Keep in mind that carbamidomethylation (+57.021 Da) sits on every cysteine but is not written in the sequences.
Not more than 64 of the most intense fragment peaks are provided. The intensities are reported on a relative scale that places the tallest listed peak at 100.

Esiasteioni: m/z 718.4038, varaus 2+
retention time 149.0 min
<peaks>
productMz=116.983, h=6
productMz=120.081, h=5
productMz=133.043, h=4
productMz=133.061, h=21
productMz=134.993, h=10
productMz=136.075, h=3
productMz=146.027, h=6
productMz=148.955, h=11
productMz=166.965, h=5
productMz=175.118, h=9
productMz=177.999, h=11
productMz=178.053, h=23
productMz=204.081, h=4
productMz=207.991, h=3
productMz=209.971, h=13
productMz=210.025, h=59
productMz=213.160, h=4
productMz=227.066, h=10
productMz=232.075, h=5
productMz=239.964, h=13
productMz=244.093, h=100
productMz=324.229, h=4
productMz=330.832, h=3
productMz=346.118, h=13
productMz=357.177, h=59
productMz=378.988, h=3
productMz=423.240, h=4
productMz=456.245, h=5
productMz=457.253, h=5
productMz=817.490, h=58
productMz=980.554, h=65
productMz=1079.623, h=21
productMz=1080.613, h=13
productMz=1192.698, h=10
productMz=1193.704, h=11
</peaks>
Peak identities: immonium F (120.081), immonium Y (136.075), y1+ (175.118), int. LV (213.160), b2-NH3+ (227.066), b2+ (244.093), int. PLL (324.229), b3+ (357.177), b4+ (456.245), y7+ (817.490), y8+ (980.554), y9+ (1079.623), y10+ (1192.698), y10+ iso1 (1193.704)
Suggested sequence: DQLVYPLLAFTR
Chance of being right: 99%
PTMs: none; Mass error: +4.1 ppm; Share of listed intensity explained: 61%; Backbone bonds with an ion: 5 of 11; Taxon: Homo sapiens; Residues the ladder does not order: D1-Q2, P6-T11

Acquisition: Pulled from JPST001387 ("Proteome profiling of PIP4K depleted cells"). Sample organism: Homo sapiens. Experimental condition: strain: U2OS; material: cells. Proteins were cut into peptides with trypsin. Spectra were acquired on Q Exactive.